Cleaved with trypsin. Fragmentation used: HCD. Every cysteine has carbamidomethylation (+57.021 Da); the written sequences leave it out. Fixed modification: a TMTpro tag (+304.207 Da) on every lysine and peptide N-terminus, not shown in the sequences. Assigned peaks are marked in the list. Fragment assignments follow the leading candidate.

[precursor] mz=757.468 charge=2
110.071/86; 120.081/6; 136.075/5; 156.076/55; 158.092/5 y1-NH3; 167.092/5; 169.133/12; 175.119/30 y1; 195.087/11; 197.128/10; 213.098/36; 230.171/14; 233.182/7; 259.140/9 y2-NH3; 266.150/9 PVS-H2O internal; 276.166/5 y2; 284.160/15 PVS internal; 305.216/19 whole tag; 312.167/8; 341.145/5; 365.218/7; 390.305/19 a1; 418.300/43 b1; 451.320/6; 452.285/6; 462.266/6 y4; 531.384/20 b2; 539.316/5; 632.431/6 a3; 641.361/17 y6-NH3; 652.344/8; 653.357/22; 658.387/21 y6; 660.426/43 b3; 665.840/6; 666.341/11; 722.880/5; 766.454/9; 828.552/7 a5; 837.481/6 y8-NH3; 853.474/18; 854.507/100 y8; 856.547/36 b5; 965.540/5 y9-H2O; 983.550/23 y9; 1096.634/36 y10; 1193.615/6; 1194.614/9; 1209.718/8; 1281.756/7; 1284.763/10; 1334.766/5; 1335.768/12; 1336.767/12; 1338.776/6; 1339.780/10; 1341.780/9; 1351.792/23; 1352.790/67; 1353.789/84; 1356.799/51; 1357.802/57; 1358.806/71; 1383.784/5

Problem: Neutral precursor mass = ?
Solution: Mass (neutral) 1512.921 Da, computed as (m/z − 1.00728) × 2.

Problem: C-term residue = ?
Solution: Arginine, i.e. R.

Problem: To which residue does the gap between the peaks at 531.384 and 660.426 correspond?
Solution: The interval measures 129.042 and matches glutamate (E), residue mass 129.043.

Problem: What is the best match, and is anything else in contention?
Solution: LLEPVPVSVTR
Confidence in the match: very strong
Competing matches: nothing close

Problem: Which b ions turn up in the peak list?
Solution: b1, b2, b3 and b5.

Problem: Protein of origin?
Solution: Archaemetzincin-2 (AMZ2, Q86W34), residues 126 to 136.

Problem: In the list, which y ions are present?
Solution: y1, y2, y4, y6, y8, y9 and y10.

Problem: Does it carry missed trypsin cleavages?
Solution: No, none.